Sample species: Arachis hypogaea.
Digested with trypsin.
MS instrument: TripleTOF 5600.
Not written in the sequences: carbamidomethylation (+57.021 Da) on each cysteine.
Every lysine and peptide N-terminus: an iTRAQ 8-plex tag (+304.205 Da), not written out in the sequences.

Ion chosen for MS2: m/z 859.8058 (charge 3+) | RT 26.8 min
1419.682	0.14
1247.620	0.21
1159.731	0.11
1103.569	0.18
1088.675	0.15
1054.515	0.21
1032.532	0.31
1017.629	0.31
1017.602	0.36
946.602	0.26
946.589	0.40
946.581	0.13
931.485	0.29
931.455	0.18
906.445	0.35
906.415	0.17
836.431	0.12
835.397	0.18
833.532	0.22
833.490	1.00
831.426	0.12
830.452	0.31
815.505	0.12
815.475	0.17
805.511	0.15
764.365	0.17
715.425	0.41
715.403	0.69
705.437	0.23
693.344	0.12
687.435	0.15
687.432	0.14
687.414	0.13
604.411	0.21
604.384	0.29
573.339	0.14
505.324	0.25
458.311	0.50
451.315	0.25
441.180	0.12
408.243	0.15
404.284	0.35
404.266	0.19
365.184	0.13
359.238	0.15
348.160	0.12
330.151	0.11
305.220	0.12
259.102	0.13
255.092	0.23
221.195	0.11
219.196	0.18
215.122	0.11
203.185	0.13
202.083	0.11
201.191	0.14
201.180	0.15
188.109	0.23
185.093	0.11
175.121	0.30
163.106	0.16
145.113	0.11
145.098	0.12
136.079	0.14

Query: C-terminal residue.
It is arginine (R).

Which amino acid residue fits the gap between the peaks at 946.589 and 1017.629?
Delta = 71.040; match: alanine (A) (residue mass 71.037).

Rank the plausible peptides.
1) VTVTQLAAAGNSGATTN[Deamidated]AADVALR [confident]

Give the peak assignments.
y(1) 175.121, y(3) 359.238, y(4) 458.311, y(5) 573.339, y(7) 715.403, y(8) 830.452, y(9) 931.485, y(10) 1032.532, y(11) 1103.569, y(13) 1247.620, b(1) 404.284, b(2) 505.324, b(4) 705.437, b(5) 833.490, b(6) 946.589, b(7) 1017.629, b(8) 1088.675, b(4)-H2O 687.435, b(5)-H2O 815.505, a(5) 805.511, NS internal 202.083, GNS internal 259.102

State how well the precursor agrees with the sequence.
+9.4 ppm, based on a calculated m/z of 859.7977.

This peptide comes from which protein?
RRM domain-containing protein (Ahy_A03g014797, A0A445DYM4), residues 147 to 170; number of other genes with the same peptide: 1.